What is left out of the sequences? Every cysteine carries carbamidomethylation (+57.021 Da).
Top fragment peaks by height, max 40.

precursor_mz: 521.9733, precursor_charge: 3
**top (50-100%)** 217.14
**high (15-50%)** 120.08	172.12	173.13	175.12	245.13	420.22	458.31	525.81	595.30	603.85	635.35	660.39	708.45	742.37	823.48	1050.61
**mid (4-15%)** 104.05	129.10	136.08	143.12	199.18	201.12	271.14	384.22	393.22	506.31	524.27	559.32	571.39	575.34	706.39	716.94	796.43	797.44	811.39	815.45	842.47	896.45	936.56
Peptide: MLLGVNIDHIAVLR (prob. 99%)
Molecular formula: C70H122N20O18S
Calculated monoisotopic mass: 1562.8967 Da
Share of listed intensity explained: 60%
Bond coverage: 11 of 13
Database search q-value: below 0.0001
Order not fixed by the main ion series: A11-L13
Fragment matches:
immonium M 104.05
y1 175.12
a2 217.14
b2 245.13
int GVN 271.14
int LGVN 384.22
y4 458.31
y9^2 525.81
y5 571.39
y10^2 575.34
y11^2 603.85
y12^2 660.39
y6 708.45
y13^2 716.94
y7 823.48
y8 936.56
y9 1050.61
Probably co-isolated: FGPFAFMAR/2 at m/z 522.26, with y4 524.27, y5 595.30, y6 742.37, y8 896.45

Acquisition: Species listed for the study: Sulfurospirillum multivorans and Sulfurospirillum cavolei NBRC 109482. The sample: material: cells; extract: crude extract, short SDS gel cleanup. For digestion, trypsin was used. Spectra from Orbitrap Fusion, fragmentation method HCD.